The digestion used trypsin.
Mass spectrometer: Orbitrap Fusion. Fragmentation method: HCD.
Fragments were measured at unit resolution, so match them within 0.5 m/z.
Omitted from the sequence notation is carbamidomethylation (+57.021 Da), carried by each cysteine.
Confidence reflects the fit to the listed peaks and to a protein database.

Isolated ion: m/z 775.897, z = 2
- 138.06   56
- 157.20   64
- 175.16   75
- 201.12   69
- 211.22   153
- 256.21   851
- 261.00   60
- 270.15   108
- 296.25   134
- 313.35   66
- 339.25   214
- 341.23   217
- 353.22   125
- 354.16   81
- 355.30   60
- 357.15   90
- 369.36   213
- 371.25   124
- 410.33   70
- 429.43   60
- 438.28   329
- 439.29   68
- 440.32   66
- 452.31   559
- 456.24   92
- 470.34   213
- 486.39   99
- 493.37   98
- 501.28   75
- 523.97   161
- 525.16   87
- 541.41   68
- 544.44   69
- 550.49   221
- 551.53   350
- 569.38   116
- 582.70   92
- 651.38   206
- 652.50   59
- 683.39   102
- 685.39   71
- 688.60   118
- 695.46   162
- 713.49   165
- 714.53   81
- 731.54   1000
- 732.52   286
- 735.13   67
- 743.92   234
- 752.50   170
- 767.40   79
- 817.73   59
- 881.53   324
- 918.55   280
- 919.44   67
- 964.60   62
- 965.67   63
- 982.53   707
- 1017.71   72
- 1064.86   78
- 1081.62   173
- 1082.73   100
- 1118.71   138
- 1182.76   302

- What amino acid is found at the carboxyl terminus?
  R (arginine).

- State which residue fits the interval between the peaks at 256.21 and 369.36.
  The spacing of 113.15 matches leucine or isoleucine (L/I), whose residue mass is 113.08.

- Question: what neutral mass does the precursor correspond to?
  Using (m/z − 1.00728) × 2, the mass is 1549.779 Da.

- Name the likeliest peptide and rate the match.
  - VGVITVTETTGNGM[+15.9949]R (99%)

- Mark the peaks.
  256.21 = b3 | 982.53 = y9 | 452.31 = b5-18 | 551.53 = b6-18 | 881.53 = y8 | 1182.76 = y11 | 550.49 = y5 | 470.34 = b5 | 369.36 = b4 | 651.38 = y6 | 1081.62 = y10 | 752.50 = y7 | 569.38 = b6 | 1082.73 = y10+i | 493.37 = y4 | 175.16 = y1 | 964.60 = y9-18

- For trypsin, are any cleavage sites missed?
  No site was missed.

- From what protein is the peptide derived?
  ATP synthase epsilon chain (atpC, A0A1S1P610), residues 47 to 61.

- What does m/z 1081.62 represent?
  You are looking at y10 at m/z 1081.62, which corresponds to the last 10 residues (VTETTGNGMR), charge 1+.